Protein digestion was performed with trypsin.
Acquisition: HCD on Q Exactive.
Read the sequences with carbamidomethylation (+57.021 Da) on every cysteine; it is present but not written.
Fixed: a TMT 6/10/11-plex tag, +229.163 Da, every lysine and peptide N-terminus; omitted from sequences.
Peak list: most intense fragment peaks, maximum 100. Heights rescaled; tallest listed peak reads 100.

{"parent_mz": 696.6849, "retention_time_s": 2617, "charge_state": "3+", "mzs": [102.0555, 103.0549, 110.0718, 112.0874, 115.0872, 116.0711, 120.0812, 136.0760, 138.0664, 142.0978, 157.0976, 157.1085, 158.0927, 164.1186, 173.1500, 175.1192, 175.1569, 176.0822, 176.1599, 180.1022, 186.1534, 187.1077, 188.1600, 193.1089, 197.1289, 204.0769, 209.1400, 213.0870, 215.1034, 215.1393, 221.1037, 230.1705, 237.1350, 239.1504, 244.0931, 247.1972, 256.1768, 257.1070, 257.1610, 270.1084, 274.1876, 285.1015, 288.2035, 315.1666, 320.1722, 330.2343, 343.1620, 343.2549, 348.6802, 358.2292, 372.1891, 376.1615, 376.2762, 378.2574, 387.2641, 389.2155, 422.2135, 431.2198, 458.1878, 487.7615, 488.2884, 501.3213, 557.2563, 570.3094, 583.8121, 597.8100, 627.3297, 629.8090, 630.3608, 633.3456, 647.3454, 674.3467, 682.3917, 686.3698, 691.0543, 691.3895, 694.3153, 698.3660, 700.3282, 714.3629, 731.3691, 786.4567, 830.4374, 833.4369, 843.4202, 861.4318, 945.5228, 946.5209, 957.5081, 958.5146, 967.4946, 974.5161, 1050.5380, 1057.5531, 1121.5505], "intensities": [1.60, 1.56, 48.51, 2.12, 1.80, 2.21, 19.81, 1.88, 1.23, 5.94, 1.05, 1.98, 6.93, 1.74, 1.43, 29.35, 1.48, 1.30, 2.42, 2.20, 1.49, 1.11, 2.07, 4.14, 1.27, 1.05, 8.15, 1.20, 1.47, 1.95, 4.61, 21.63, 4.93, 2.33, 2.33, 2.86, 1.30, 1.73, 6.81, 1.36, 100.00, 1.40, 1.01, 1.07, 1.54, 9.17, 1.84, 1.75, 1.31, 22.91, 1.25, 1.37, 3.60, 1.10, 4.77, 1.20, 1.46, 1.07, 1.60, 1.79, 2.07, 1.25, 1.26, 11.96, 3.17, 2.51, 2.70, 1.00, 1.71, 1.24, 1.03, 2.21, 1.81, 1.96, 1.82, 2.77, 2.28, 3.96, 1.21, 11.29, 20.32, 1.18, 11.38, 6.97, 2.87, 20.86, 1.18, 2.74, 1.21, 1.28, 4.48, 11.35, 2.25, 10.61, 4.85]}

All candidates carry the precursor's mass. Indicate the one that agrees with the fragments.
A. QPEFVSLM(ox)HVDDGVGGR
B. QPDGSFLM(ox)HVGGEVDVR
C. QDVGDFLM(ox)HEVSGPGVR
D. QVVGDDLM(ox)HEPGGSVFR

Answer B: QPDGSFLM(ox)HVGGEVDVR. Ion matches (b and y): 2 for A, 16 for B, 3 for C and 2 for D.

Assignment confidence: almost certain, 99%
Annotation: 102.06 [imm. E], 110.07 [imm. H], 112.09 [imm. R-NH3], 120.08 [imm. F], 157.10 [VG internal], 157.11 [y(1)-H2O], 158.09 [y(1)-NH3], 175.12 [y(1)], 187.11 [VD-CO internal], 209.14 [HV-CO internal], 213.09 [PD internal], 215.10 [VD internal], 230.17 [whole tag], 237.14 [HV internal], 244.09 [GGE internal], 256.18 [y(2)-H2O], 257.11 [M(ox)H-CO internal], 257.16 [y(2)-NH3], 270.11 [PDG internal], 274.19 [y(2)], 285.10 [M(ox)H internal], 330.23 [a(1)], 343.16 [VGGE internal], 358.23 [b(1)], 372.19 [y(3)-NH3], 389.22 [y(3)], 488.29 [y(4)], 570.31 [b(3)], 627.33 [b(4)], 629.81 [b(9)++], 674.35 [y(6)], 686.37 [a(5)], 714.36 [b(5)], 731.37 [y(7)], 830.44 [y(8)], 833.44 [a(6)], 843.42 [b(6)-H2O], 861.43 [b(6)], 946.52 [a(7)], 967.49 [y(9)], 974.52 [b(7)], 1050.54 [y(10)-CH4SO], 1057.55 [b(8)-CH4SO], 1121.55 [b(8)]